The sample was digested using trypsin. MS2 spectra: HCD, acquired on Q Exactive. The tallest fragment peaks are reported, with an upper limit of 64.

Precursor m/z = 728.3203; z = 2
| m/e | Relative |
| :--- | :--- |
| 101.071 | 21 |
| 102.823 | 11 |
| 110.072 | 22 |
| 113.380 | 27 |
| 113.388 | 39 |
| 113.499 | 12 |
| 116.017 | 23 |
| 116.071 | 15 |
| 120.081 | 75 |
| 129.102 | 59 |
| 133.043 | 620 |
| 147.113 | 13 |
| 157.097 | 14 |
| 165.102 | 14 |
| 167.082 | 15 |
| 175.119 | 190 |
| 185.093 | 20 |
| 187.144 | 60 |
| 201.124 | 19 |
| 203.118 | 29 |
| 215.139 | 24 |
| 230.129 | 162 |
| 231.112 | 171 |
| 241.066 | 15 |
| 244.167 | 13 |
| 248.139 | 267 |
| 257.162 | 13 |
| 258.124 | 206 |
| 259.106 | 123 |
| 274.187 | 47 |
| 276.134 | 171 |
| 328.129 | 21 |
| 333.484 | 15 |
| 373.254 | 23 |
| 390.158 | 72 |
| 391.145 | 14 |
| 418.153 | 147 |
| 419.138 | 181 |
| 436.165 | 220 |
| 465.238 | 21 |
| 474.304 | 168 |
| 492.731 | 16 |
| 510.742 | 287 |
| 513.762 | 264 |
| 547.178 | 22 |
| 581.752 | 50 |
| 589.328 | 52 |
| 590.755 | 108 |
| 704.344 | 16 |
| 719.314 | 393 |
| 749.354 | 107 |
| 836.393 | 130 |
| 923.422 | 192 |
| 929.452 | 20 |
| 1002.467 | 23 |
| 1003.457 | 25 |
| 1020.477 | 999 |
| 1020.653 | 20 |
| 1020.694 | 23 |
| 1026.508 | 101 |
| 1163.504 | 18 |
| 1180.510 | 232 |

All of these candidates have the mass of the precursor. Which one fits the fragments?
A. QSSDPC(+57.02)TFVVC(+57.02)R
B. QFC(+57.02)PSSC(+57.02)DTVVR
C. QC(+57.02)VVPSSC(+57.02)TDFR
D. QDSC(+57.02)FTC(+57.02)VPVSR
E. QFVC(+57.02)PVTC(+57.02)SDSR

Pick B, QFC(+57.02)PSSC(+57.02)DTVVR.

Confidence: 0.99
Ions assigned: a1+ = 101.071, immonium F = 120.081, immonium C(cam) = 133.043, int(PS-CO) = 157.097, int(PS-H2O) = 167.082, y1+ = 175.119, int(PS) = 185.093, int(TV) = 201.124, a2+ = 248.139, y2-NH3+ = 257.162, b2-H2O+ = 258.124, b2-NH3+ = 259.106, y2+ = 274.187, b2+ = 276.134, y3+ = 373.254, b3-H2O+ = 418.153, b3-NH3+ = 419.138, b3+ = 436.165, y4+ = 474.304, y9++ = 510.742, int(PSSC(+57.02)D) = 547.178, y10-H2O++ = 581.752, y5+ = 589.328, y10++ = 590.755, prec-H2O++ = 719.314, y6+ = 749.354, y7+ = 836.393, y8+ = 923.422, y9-H2O+ = 1002.467, y9-NH3+ = 1003.457, y9+ = 1020.477, y10+ = 1180.510